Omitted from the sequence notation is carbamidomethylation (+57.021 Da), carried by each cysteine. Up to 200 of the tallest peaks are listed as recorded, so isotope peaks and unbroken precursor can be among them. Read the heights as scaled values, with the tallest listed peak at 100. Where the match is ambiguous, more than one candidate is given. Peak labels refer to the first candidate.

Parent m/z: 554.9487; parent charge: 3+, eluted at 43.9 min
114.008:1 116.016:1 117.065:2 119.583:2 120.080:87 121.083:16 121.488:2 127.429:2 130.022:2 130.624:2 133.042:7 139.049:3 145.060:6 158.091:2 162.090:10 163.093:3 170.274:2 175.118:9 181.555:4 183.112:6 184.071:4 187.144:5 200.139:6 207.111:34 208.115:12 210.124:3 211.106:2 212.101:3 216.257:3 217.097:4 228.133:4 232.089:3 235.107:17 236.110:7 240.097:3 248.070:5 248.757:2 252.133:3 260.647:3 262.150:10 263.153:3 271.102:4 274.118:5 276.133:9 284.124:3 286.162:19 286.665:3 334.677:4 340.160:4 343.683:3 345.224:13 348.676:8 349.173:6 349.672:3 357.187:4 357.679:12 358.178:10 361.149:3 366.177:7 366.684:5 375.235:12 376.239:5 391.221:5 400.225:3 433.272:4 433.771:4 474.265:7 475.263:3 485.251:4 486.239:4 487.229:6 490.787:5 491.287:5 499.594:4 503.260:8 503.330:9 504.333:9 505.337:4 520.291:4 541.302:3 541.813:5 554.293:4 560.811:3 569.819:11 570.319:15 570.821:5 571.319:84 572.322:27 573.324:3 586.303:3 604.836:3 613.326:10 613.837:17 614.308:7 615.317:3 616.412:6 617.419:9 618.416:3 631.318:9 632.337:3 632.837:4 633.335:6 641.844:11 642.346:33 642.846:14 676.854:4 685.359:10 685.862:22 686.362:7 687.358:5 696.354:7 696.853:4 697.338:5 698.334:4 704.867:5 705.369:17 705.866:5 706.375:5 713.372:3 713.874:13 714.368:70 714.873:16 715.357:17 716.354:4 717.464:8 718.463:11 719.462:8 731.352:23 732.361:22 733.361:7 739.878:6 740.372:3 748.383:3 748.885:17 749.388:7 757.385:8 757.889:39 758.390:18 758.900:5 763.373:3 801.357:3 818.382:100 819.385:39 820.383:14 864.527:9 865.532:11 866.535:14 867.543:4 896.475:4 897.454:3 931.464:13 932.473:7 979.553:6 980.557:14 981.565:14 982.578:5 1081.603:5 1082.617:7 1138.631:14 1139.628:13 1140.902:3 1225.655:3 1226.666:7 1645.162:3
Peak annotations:
| m/z | ion |
|---|---|
| 175.118 | y1 +R |
| 345.224 | y3 +GL |
| 474.265 | y4 +E |
| 571.319 | y5 +P |
| 286.162 | y5²⁺ |
| 731.352 | y6 +C |
| 366.177 | y6²⁺ |
| 818.382 | y7 +S |
| 931.464 | y8 +I |
| 228.133 | b2 +QV |
| 503.260 | b4 +FQ |
| 631.318 | b5 +Q |
| 158.091 | y1-NH3 |
| 801.357 | y7-NH3 |
| 210.124 | b2-H2O |
| 211.106 | b2-NH3 |
| 357.187 | b3-H2O |
| 485.251 | b4-H2O |
| 200.139 | a2 |
| 475.263 | a4 |
| 248.070 | internal SC |
| 276.133 | internal FQ |
| 284.124 | internal PEG |
| 120.080 | immonium F |
| 133.042 | immonium C(cam) |
| 121.083 | immonium F+i |
| 286.665 | y5²⁺+i |
| 572.322 | y5+i |
| 573.324 | y5+2i |
| 732.361 | y6+i |
| 733.361 | y6+2i |
| 819.385 | y7+i |
| 820.383 | y7+2i |
| 932.473 | y8+i |
Proposed peptide: QVFQQTISCPEGLR
Match confidence: 0.99
Calculated monoisotopic mass: 1661.8195 Da
Precursor mass error: +2.8 ppm
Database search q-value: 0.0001
Source protein: Interferon regulatory factor 3 (IRF3, Q14653)
Residues: 214-227
Neutral mass: 1661.824 Da

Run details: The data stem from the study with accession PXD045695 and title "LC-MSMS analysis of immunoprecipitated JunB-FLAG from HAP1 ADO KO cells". Organism(s): Homo sapiens. The study asks whether N-terminal cysteine proteins are acetylated by NatA or oxidised by the oxygen-sensing enzyme ADO. Here, FLAG-tagged JunB was immunoprecipitated from ADO knockout HAP1 cells treated with control siRNA or siRNA against NAA10 or NAA20, with two biological replicates each. The JunB N-terminal acetylation status was then determined by LC-MS/MS. Sample details: strain: HAP1; material: cells; genotype: ADO knockout, transfected with JUNB-FLAG plasmid; health: chronic myelogenous leukemia derived cell line; treatment: non-targeting control siRNA; dose: 25 nM siRNA; medium: IMDM; extract: JUNB-FLAG immunoprecipitation (Flag-Trap), Arg-C digest. Fragmentation: HCD; instrument: Orbitrap Eclipse.